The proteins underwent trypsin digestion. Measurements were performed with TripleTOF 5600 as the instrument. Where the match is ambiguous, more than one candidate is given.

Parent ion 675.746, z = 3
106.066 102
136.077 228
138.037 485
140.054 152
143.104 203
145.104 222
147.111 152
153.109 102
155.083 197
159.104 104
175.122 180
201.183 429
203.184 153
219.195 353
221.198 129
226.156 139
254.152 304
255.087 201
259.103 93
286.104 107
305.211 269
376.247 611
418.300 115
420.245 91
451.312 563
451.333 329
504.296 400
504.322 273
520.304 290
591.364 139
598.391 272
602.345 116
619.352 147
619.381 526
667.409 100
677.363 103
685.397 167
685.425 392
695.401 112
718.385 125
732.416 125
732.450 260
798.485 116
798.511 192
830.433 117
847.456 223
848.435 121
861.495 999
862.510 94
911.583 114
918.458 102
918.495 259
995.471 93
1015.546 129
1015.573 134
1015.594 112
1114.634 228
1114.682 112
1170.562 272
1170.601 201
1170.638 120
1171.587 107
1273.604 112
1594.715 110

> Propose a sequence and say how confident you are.
[iTRAQ8plex]-SGAVLEPGVILSFK[iTRAQ8plex] (confidence 0.99)

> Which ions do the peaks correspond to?
451.312: y_1; 598.391: y_2; 685.425: y_3; 798.511: y_4; 911.583: y_5; 520.304: b_3; 619.381: b_4; 732.450: b_5; 861.495: b_6; 1015.573: b_8; 1114.634: b_9; 667.409: y_3-H2O; 254.152: PGV internal; 305.211: intact tag

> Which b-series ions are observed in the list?
b3, b4, b5, b6, b8 and b9.

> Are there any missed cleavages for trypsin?
No, none.

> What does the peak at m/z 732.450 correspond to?
m/z 732.450 is assigned as b_5, that is, the first 5 residues (SGAVL), charge 1+.